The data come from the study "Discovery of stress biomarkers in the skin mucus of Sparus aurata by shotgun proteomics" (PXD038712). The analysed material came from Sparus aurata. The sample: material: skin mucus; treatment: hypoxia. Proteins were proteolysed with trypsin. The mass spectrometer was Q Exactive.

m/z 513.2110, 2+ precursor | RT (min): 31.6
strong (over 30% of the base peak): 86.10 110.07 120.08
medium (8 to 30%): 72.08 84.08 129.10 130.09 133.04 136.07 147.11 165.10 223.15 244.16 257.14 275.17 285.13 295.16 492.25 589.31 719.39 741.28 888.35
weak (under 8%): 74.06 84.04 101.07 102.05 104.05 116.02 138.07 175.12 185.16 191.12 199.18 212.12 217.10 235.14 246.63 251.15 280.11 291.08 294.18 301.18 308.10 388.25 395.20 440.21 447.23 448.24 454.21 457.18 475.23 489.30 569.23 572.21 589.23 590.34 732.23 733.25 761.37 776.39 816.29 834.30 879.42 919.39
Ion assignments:
- y1 +K, 147.11
- y2 +F, 294.18
- y3 +C[Carbamidomethyl], 454.21
- y4 +D, 569.23
- y6 +GD, 741.28
- y7 +F, 888.35
- b2 +HF, 285.13
- b4 +GD, 457.18
- b5 +D, 572.21
- b6 +C[Carbamidomethyl], 732.23
- y1-H2O, 129.10
- y1-NH3, 130.09
- a2, 257.14
- immonium K-NH3, 84.08
- immonium H, 110.07
- immonium F, 120.08
- immonium C(cam), 133.04
Top hit: HFGDDC[Carbamidomethyl]FK - 99%
Modified residues: carbamidomethylation on C6; Chemical formula: C45H60N12O14S; Calculated monoisotopic mass: 1024.4073 Da; Explained intensity: 51%; Bonds covered: 6 of 7; Source protein: Nuclear GTPase SLIP-GC-like (LOC115575308, A0A671Y207); Location: 472-479; Species: Sparus aurata; Neutral mass: 1024.407 Da; Order not shown by the fragments: G3-D4
Likely also present: FC[Carbamidomethyl]ETTIGAK, 2+, precursor 513.75. Ions: y3 275.17, b2 308.10, y4 388.25, y5 489.30, y6 590.34, y7 719.39, y8 879.42